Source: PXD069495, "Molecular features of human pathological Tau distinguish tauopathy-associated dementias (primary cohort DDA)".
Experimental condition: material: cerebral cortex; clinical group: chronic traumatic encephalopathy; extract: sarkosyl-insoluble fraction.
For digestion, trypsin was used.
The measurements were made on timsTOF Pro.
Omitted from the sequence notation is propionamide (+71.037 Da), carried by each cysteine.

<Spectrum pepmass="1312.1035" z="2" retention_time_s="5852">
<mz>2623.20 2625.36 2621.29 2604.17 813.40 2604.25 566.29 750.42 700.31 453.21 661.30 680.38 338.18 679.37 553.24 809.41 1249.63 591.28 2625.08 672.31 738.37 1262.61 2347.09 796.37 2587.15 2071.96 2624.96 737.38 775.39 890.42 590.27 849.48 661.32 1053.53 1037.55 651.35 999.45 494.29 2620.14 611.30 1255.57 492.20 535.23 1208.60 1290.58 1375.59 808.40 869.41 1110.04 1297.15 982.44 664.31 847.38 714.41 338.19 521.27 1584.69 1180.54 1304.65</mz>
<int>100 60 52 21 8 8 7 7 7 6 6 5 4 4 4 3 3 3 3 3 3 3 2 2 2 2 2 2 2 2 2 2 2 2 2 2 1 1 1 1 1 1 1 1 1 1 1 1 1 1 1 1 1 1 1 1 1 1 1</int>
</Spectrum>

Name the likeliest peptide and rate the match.
- NYQFFIGENM(+15.99)NPDGMVALLDYR (98%)

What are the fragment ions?
338.18 y2; 453.21 y3; 535.23 b4-H2O; 553.24 b4; 566.29 y4; 672.31 a5; 679.37 y5; 700.31 b5; 750.42 y6; 796.37 b6-NH3; 813.40 b6; 849.48 y7; 982.44 b8-NH3; 999.45 b8; 1037.55 y9; 1249.63 y11; 2623.20 parent

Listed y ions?
y2, y3, y4, y5, y6, y7, y9 and y11.

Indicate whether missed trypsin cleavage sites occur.
Zero missed sites.